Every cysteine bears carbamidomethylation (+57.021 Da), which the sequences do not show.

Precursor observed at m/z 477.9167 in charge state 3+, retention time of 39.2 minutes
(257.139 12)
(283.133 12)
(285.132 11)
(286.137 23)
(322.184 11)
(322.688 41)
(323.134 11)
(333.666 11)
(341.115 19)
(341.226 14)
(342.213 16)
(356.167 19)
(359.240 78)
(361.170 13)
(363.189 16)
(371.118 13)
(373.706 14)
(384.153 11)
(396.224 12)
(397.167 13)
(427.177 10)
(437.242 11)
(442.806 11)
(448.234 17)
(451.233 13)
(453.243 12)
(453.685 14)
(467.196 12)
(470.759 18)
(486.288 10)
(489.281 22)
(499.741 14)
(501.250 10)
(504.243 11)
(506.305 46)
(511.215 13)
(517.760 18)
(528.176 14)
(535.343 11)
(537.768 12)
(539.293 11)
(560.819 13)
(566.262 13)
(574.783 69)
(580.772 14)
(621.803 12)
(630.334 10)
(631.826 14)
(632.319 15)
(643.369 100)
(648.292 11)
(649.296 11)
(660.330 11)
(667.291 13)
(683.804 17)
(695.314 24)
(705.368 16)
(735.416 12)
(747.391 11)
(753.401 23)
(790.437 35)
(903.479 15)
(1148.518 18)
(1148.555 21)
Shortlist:
1. IGIDDQFHFALR 0.90
Elemental formula: C66H98N18O18 | Theoretical neutral mass: 1430.7306 Da | Intensity explained: 36% | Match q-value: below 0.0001 | Source protein: Probable peptidoglycan glycosyltransferase FtsW (ftsW, B8H092) | Neutral mass: 1430.728 Da | Residues whose order the peaks leave open: I1-I3, D4-Q6, A10-R12
Peak assignments: 322.184 y5++, 342.213 y3-NH3, 359.240 y3, 451.233 y7-NH3++, 489.281 y4-NH3, 506.305 y4, 566.262 y9-NH3++, 574.783 y9++, 643.369 y5, 790.437 y6, 1148.555 y9

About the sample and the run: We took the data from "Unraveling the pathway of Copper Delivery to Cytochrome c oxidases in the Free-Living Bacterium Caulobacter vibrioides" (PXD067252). The sample under study is from Caulobacter vibrioides NA1000. Sample details: strain: NA1000; material: whole cells. Protein cleavage by trypsin. Source instrument: timsTOF Pro.